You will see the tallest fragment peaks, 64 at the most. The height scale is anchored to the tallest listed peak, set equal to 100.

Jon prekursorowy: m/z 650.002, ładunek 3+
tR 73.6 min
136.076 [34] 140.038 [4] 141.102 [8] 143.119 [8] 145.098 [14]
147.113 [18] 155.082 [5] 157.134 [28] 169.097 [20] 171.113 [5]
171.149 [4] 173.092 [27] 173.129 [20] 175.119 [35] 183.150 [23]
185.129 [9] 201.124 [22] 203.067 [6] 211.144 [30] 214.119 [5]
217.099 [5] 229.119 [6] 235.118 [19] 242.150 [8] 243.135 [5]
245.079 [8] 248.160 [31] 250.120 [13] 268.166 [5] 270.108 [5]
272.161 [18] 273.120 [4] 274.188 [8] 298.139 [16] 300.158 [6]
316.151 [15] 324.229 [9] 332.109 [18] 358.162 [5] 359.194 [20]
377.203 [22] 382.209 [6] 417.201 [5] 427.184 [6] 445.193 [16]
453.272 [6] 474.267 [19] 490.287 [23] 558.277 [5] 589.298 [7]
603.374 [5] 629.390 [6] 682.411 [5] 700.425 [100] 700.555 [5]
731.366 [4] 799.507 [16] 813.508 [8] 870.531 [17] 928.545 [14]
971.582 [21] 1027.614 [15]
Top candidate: LSDELGAGSM[+15.9949]TGLPIIETK (99%)
Molecular formula: C83H142N20O31S; Intensity explained: 61%; Bond coverage: 13 of 18; Measured neutral mass: 1946.984 Da; Residues whose order the peaks leave open: L1-S2, G6-M10
Fragment matches:
ion	m/z
internal LG-CO	143.119
y1+	147.113
internal LG	171.113
a2+	173.129
internal LP-CO	183.150
b2+	201.124
internal SD	203.067
internal LP	211.144
internal LGA	242.150
internal EL	243.135
internal DE	245.079
y2+	248.160
internal GLP	268.166
internal TGL	272.161
internal GAGS	273.120
b3-H2O+	298.139
internal ELG	300.158
b3+	316.151
internal LPI	324.229
internal SDE	332.109
internal DEL	358.162
y3-H2O+	359.194
y3+	377.203
a4+	417.201
b4-H2O+	427.184
b4+	445.193
internal PIIE	453.272
y4+	490.287
b5+	558.277
y5+	603.374
y6-H2O+	682.411
y6+	700.425
y7+	813.508
y8+	870.531
y9+	971.582

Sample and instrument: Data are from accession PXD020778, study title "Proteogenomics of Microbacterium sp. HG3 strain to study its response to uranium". Sample source (organism): Microbacterium sp. Conditions of this sample: strain: HG3. Digestion protease: trypsin. The data come from Q Exactive HF.